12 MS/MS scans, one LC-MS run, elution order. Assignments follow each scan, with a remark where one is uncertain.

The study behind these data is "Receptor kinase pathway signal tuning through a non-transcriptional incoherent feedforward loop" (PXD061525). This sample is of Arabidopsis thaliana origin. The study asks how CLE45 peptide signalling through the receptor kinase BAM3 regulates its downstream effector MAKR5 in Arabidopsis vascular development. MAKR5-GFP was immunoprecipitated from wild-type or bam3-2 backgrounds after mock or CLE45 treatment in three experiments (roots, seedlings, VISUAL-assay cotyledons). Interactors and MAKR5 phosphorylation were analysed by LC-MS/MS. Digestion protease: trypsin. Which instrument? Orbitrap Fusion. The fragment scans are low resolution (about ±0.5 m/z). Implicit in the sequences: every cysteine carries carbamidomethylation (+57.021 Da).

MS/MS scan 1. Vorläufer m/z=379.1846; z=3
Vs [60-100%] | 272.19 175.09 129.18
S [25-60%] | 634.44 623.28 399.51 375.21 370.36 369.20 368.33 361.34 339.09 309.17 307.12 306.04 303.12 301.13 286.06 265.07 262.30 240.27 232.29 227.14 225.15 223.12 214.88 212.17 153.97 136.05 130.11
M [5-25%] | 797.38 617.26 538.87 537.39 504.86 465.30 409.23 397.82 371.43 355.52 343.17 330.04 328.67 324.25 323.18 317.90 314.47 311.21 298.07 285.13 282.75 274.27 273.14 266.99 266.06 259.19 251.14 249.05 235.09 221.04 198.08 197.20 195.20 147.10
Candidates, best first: unknown

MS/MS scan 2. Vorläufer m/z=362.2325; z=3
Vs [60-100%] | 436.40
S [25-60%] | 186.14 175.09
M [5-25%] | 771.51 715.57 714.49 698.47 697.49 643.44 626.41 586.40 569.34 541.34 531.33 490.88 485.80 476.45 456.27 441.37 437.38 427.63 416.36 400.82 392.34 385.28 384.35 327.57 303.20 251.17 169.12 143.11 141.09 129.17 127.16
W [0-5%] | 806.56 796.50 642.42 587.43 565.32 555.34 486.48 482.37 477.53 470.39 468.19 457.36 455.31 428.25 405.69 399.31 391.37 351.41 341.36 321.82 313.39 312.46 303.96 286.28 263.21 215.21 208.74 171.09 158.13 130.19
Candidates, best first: unknown

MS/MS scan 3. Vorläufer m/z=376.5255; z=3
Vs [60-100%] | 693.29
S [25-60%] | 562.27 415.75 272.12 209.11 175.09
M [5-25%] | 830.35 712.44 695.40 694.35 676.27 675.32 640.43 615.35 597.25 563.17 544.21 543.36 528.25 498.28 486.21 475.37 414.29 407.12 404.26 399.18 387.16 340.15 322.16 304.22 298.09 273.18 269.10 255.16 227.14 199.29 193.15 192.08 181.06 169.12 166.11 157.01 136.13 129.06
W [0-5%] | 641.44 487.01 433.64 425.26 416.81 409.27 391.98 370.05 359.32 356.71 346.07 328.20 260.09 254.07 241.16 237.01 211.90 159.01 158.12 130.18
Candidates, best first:
1) IIAHMSANDR: high, 95%
Assignments: y(6) (693.29), y(5) (562.27), y(1) (175.09), y(7) 2+ (415.75), b(2)-H2O or b(4)-H2O 2+ (209.11), y(6) M+1 (694.35), y(4) (475.37), y(6)-H2O (675.32), y(5) M+1 (563.17), a(2) (199.29), y(3)-NH3 (387.16), y(3) (404.26), y(1)-H2O (157.01), y(7) (830.35), b(3) (298.09), y(6)-H2O M+1 (676.27), b(2) (227.14)

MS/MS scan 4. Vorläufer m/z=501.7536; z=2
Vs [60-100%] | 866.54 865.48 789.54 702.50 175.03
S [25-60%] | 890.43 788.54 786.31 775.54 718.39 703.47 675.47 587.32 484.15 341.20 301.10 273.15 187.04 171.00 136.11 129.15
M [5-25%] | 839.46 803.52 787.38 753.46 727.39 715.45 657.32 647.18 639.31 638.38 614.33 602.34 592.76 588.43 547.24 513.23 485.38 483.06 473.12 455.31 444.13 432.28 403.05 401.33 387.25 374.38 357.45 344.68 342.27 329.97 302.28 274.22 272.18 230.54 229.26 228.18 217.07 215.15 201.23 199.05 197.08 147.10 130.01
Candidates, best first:
1) HYDGEIIR: high, 95%
Assignments: y(7) (865.48), y(6) (702.50), y(1) (175.03), y(7) M+1 (866.54), y(5) (587.32), a(2) (273.15), b(2) (301.10), y(6) M+1 (703.47), imm Y (136.11), y(3) (401.33), y(5) M+1 (588.43), b(5) (602.34), b(4) (473.12), b(6) (715.45)

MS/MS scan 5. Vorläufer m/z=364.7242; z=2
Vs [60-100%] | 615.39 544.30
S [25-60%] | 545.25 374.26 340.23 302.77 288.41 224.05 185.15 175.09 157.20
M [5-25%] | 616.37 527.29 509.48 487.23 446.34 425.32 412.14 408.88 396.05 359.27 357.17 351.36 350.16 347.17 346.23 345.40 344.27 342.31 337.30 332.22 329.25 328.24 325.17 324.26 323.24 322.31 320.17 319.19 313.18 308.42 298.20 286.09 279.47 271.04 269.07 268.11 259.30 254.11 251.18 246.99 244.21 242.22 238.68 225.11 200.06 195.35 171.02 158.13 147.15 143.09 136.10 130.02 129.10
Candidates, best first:
1) LAGQIAR: moderate, 75%
Assignments: y(5) (544.30), y(6) (615.39), a(2) (157.20), y(1) (175.09), y(5) M+1 (545.25), b(2) (185.15), y(6) M+1 (616.37), b(3) (242.22), y(3) (359.27), y(4) (487.23), y(5)-NH3 (527.29), y(4) 2+ (244.21)

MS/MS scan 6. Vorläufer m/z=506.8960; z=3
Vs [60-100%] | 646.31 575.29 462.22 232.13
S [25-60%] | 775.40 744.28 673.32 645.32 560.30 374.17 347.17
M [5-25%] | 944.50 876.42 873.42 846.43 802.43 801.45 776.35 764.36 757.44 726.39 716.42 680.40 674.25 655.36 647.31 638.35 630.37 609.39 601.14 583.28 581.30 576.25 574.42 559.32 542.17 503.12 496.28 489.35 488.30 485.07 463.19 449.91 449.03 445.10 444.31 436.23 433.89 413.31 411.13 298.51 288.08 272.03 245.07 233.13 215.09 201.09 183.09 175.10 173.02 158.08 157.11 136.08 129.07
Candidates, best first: unknown

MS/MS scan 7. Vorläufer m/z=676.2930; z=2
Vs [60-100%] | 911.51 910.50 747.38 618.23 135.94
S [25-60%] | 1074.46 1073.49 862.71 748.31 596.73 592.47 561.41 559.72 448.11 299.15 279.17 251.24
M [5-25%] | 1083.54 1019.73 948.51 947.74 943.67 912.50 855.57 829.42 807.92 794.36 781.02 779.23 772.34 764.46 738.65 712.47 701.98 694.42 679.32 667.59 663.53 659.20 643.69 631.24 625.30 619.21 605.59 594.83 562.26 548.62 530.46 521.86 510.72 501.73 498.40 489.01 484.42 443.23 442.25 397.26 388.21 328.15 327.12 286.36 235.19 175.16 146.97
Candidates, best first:
1) DYYYADLGSER: high, 90%
Assignments: y(7) (747.38), y(8) (910.50), imm Y (135.94), y(8) M+1 (911.51), a(2) (251.24), y(5) (561.41), y(9) (1073.49), b(2) (279.17), y(7) M+1 (748.31), y(9) M+1 (1074.46), y(4) (448.11), y(5) M+1 (562.26), b(3) (442.25), y(1) (175.16), prec-H2O 2+ (667.59)

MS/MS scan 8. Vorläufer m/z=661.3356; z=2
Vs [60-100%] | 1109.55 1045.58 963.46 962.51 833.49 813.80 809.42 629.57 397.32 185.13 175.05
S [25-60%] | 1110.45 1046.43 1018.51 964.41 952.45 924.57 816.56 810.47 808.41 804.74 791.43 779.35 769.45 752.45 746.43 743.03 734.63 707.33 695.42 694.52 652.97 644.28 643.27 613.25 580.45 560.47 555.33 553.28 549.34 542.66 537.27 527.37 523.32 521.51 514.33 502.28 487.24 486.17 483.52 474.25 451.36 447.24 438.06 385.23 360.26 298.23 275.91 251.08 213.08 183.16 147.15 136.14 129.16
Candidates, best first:
1) VLM[Oxidation]ESWYHLK: high, 95%
Assignments: y(7) (962.51), y(7) M+1 (963.46), y(3) (397.32), y(8) (1109.55), y(6) (833.49), a(2) (185.13), y(8) M+1 (1110.45), y(1) (147.15), y(5) (746.43), y(4) (560.47), imm Y (136.14), y(1)-H2O (129.16), y(8) 2+ (555.33), b(3) (360.26)

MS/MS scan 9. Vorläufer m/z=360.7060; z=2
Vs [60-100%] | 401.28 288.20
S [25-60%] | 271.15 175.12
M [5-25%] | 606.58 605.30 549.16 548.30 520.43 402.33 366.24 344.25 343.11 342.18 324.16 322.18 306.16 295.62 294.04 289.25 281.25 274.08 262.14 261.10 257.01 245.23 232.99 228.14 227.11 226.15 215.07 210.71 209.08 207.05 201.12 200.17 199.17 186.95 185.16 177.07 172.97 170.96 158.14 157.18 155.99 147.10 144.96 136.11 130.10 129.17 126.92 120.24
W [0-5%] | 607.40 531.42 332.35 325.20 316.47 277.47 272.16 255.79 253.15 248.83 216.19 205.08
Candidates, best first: unknown

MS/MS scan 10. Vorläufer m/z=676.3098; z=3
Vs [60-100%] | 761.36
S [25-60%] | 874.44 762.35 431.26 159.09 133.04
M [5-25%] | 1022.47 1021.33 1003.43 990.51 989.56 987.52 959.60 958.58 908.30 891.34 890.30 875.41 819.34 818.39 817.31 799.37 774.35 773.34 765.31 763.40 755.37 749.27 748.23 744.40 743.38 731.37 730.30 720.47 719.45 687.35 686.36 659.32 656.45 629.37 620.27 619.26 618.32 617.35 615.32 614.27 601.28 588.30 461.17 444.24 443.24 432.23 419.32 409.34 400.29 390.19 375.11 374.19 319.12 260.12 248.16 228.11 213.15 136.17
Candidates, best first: no peptide assigned

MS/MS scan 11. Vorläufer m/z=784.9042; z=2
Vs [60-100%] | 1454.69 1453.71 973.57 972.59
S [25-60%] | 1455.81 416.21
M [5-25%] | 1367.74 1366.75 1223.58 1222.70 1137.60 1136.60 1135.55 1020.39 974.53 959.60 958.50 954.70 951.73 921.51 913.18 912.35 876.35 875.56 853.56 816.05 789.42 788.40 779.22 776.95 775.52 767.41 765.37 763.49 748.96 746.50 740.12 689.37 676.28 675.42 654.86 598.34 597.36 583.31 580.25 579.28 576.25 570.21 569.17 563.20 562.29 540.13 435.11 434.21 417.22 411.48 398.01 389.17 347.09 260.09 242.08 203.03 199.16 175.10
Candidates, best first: no peptide assigned

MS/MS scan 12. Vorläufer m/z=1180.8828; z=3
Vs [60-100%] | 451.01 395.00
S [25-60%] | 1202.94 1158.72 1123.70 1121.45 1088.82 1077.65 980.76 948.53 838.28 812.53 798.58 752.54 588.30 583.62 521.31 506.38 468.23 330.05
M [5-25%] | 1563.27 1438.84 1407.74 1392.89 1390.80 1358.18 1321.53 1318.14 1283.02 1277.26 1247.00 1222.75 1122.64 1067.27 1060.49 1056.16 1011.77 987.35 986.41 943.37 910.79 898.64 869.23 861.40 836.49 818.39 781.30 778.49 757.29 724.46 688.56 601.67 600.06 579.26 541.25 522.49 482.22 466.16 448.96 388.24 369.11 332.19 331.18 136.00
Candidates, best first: no reliable match